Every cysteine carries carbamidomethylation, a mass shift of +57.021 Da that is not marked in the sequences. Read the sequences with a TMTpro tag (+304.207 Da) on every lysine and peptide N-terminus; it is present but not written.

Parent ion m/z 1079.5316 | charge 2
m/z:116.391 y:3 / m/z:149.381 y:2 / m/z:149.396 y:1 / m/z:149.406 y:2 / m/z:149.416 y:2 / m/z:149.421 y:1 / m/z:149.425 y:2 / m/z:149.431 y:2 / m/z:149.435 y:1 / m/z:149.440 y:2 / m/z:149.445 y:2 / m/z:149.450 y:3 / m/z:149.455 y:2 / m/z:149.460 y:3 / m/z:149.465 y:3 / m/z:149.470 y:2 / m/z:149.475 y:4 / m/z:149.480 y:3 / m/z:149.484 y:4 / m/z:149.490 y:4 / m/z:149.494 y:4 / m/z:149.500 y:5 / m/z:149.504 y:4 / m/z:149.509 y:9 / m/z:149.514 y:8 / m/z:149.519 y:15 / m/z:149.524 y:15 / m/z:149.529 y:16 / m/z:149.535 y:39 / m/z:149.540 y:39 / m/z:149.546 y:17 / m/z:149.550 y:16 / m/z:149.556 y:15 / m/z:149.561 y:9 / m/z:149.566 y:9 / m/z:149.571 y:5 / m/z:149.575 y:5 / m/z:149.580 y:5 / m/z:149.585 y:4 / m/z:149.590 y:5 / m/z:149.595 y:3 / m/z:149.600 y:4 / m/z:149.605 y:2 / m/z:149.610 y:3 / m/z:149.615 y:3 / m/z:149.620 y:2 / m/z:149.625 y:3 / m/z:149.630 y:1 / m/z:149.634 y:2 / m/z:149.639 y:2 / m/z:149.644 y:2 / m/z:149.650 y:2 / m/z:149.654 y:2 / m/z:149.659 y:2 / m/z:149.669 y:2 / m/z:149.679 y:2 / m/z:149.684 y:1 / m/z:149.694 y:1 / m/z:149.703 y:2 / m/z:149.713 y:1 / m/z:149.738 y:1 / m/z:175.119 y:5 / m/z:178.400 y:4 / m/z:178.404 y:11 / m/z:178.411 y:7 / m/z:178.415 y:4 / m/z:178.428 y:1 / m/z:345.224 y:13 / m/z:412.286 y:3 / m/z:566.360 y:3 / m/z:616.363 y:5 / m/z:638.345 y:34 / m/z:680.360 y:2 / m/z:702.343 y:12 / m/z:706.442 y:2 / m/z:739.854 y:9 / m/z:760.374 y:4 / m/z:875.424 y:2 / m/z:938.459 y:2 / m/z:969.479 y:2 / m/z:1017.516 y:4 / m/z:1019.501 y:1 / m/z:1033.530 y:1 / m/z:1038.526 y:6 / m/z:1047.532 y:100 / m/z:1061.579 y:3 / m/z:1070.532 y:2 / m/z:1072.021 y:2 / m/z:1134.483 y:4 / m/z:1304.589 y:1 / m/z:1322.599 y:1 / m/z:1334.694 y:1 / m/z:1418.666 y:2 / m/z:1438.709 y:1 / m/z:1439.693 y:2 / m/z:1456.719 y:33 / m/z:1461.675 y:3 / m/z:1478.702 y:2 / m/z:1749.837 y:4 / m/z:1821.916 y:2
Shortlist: no reliable match
Observed mass: 2157.049 Da

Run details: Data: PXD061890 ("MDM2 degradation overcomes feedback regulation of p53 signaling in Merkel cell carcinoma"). The origin of the sample is Homo sapiens. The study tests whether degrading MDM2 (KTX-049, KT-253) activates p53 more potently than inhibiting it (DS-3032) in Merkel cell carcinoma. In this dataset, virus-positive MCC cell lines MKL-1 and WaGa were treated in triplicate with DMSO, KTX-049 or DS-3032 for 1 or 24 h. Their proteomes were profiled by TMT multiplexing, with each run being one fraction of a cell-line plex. Digestion of the proteins employed trypsin. How were the spectra acquired? On Orbitrap Fusion Lumos, using HCD.